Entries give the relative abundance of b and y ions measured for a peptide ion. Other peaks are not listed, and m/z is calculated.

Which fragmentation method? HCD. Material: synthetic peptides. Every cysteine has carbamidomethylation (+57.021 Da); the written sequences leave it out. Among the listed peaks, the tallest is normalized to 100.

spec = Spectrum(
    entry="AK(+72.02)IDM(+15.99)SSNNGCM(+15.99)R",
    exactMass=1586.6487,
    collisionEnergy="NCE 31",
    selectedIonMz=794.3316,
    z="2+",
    masses=[175.1190, 272.1605, 322.1544, 385.2445, 411.1891, 482.1850, 500.2715, 539.2065, 647.3069, 734.3389, 1049.4568, 1106.4783],
    heights=[5, 100, 4, 9, 2, 1, 6, 5, 1, 1, 1, 1],
    ion=["y1+", "b2+", "y2+", "b3+", "b7++", "y3+", "b4+", "y4+", "b5+", "b6+", "b9+", "b10+"]
)

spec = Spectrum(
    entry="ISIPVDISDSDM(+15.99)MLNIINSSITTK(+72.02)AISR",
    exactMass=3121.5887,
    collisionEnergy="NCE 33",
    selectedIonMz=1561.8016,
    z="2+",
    masses=[175.1190, 201.1234, 262.1510, 375.2350, 446.2722, 646.3882, 747.4359, 848.4836, 1048.5997, 1135.6317, 1249.6747, 1362.7587, 1475.8428, 1589.8857, 1702.9697],
    heights=[35, 20, 28, 17, 35, 21, 40, 55, 22, 28, 100, 78, 20, 37, 21],
    ion=["y1+", "b2+", "y2+", "y3+", "y4+", "y5+", "y6+", "y7+", "y9+", "y10+", "y11+", "y12+", "y13+", "y14+", "y15+"]
)

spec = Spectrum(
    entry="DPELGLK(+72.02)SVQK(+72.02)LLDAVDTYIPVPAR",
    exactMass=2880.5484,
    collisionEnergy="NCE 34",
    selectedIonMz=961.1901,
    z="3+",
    masses=[175.1190, 213.0870, 342.1296, 343.2088, 455.2137, 512.2351, 539.3300, 625.3192, 652.4141, 670.3588, 815.4774, 825.4352, 912.4673, 916.5251, 1031.5520, 1130.6205, 1139.5942, 1201.6576, 1316.6844, 1339.7103, 1429.7686],
    heights=[36, 7, 20, 36, 12, 16, 100, 24, 33, 29, 20, 25, 8, 34, 41, 20, 23, 16, 29, 7, 11],
    ion=["y1+", "b2+", "b3+", "y3+", "b4+", "b5+", "y5+", "b6+", "y6+", "b11++", "y7+", "b7+", "b8+", "y8+", "y9+", "y10+", "b10+", "y11+", "y12+", "b11+", "y13+"]
)

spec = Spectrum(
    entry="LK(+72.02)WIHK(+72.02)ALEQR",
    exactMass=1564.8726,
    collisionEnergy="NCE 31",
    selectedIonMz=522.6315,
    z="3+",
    masses=[175.1190, 303.1775, 314.2074, 432.2201, 475.7766, 477.2618, 500.2867, 511.2951, 533.8038, 545.3042, 613.3708, 616.3413, 626.8435, 726.9016, 816.4574, 953.5163, 1021.5829, 1066.6003, 1134.6670, 1252.6797],
    heights=[27, 47, 53, 21, 5, 91, 17, 5, 18, 33, 1, 62, 100, 69, 53, 49, 3, 13, 1, 1],
    ion=["y1+", "y2+", "b2+", "y3+", "b6++", "y7++", "b3+", "b7++", "y8++", "y4+", "b4+", "y5+", "y9++", "y10++", "y6+", "y7+", "b7+", "y8+", "b8+", "y9+"]
)

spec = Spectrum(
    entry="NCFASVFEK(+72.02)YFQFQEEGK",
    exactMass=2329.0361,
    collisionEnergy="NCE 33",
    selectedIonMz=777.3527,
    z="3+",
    masses=[147.1128, 204.1343, 333.1768, 462.2195, 590.2780, 688.3301, 737.3464, 865.4050, 1012.4734, 1175.5367, 1375.6528, 1504.6954],
    heights=[21, 50, 29, 45, 28, 2, 95, 48, 100, 68, 15, 5],
    ion=["y1+", "y2+", "y3+", "y4+", "y5+", "y10++", "y6+", "y7+", "y8+", "y9+", "y10+", "y11+"]
)

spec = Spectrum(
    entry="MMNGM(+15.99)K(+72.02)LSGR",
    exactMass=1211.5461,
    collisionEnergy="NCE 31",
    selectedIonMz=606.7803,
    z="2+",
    masses=[175.1190, 232.1404, 263.0883, 319.1725, 377.1312, 418.7184, 432.2565, 434.1526, 475.7398, 519.7245, 541.2601, 632.3726, 779.4080, 836.4294, 950.4724, 1081.5128],
    heights=[87, 76, 61, 100, 10, 2, 90, 1, 5, 15, 2, 41, 7, 52, 98, 32],
    ion=["y1+", "y2+", "b2+", "y3+", "b3+", "y7++", "y4+", "b4+", "y8++", "b9++", "y9++", "y5+", "y6+", "y7+", "y8+", "y9+"]
)

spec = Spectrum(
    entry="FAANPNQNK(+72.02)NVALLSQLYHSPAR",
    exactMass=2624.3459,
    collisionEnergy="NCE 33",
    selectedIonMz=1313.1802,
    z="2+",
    masses=[175.1190, 219.1128, 290.1499, 343.2088, 404.1928, 430.2408, 501.2456, 567.2997, 615.2885, 730.3631, 843.4471, 971.5057, 1058.5377, 1111.5874, 1171.6218, 1284.7059, 1355.7430, 1454.8114, 1568.8544, 1768.9705, 1883.0134],
    heights=[25, 19, 11, 45, 9, 56, 9, 43, 8, 38, 25, 17, 77, 40, 62, 51, 100, 30, 48, 23, 15],
    ion=["y1+", "b2+", "b3+", "y3+", "b4+", "y4+", "b5+", "y5+", "b6+", "y6+", "y7+", "y8+", "y9+", "y19++", "y10+", "y11+", "y12+", "y13+", "y14+", "y15+", "y16+"]
)

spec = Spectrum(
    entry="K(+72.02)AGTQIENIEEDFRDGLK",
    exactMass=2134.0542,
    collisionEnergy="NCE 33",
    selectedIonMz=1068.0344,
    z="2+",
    masses=[147.1128, 272.1605, 317.2183, 329.1819, 430.2296, 558.2882, 588.3464, 671.3723, 735.4148, 800.4149, 850.4418, 914.4578, 932.4578, 967.9763, 979.4843, 1108.5270, 1221.6110, 1335.6539, 1464.6965, 1577.7805, 1705.8391, 1818.8505, 1863.9083],
    heights=[19, 46, 23, 39, 16, 26, 16, 14, 100, 6, 21, 7, 11, 7, 37, 72, 31, 67, 86, 47, 15, 11, 14],
    ion=["y1+", "b2+", "y3+", "b3+", "b4+", "b5+", "y5+", "b6+", "y6+", "b7+", "y7+", "b8+", "y16++", "y17++", "y8+", "y9+", "y10+", "y11+", "y12+", "y13+", "y14+", "b15+", "y16+"]
)

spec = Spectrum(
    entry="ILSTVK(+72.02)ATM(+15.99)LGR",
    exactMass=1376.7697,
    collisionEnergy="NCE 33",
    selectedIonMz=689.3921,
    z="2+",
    masses=[175.1190, 227.1754, 232.1404, 314.2074, 345.2245, 415.2551, 432.7340, 482.2682, 492.2599, 514.3235, 532.7921, 576.3081, 593.3076, 664.3447, 864.4608, 963.5292, 1064.5769, 1151.6089, 1264.6930],
    heights=[21, 51, 10, 15, 11, 3, 12, 12, 10, 3, 4, 2, 38, 85, 100, 29, 29, 95, 9],
    ion=["y1+", "b2+", "y2+", "b3+", "y3+", "b4+", "y7++", "y8++", "y4+", "b5+", "y9++", "y10++", "y5+", "y6+", "y7+", "y8+", "y9+", "y10+", "y11+"]
)